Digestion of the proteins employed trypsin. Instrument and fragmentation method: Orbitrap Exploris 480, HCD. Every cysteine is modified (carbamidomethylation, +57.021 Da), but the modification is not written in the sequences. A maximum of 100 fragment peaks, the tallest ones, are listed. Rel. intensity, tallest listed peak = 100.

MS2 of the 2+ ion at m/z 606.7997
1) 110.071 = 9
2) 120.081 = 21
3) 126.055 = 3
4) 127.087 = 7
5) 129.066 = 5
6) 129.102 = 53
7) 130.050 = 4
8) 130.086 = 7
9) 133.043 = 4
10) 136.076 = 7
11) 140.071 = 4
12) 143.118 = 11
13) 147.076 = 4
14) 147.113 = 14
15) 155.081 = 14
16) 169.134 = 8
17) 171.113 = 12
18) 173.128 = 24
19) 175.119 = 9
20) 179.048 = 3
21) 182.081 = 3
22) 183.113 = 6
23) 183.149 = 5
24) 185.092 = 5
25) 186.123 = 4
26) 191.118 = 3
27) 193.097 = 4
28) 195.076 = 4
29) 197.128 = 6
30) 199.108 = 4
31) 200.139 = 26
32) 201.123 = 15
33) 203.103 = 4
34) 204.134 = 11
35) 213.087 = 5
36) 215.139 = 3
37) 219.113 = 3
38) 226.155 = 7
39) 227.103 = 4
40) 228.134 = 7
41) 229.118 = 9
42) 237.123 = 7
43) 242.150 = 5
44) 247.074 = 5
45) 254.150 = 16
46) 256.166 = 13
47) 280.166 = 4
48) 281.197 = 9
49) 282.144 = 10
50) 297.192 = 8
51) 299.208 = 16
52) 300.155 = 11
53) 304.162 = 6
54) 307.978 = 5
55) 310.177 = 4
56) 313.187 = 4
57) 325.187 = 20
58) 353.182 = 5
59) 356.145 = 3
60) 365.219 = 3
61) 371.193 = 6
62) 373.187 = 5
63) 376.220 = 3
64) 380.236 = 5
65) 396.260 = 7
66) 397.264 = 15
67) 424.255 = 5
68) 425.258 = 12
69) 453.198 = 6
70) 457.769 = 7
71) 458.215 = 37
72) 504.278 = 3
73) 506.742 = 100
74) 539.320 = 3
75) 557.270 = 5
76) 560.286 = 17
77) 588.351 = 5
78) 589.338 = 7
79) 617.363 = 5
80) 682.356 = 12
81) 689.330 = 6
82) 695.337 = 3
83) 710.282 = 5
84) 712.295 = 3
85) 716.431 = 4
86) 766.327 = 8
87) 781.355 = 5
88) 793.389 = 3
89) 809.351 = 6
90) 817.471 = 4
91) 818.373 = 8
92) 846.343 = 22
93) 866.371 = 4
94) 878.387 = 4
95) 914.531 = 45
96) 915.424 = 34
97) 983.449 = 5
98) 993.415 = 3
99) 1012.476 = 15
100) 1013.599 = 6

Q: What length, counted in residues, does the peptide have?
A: A total of 11 residues.

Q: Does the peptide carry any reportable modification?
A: No, none to report.

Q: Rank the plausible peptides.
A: SLPPEEPCVGK
Probability correct: 99%
Competing matches: none

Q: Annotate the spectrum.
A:
mz,ion
129.10,y_1-H2O
130.09,y_1-NH3
133.04,imm. C(cam)
147.11,y_1
173.13,a_2
183.11,b_2-H2O
186.12,y_2-H2O
201.12,b_2
204.13,y_2
280.17,b_3-H2O
356.15,internal-PEE
453.20,internal-PPEE
458.22,y_8 2+
506.74,y_9 2+
560.29,y_5
689.33,y_6
710.28,internal-PPEEPC
712.30,internal-PEEPCV
818.37,y_7
915.42,y_8
1012.48,y_9

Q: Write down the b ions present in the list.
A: b2.

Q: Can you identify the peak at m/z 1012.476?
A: The peak at m/z 1012.476 is assigned to y_9, which represents the last 9 residues (PPEEPCVGK), charge 1+.

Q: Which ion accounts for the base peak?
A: It is y_9 2+ at m/z 506.742: the last 9 residues (PPEEPCVGK), charge 2+.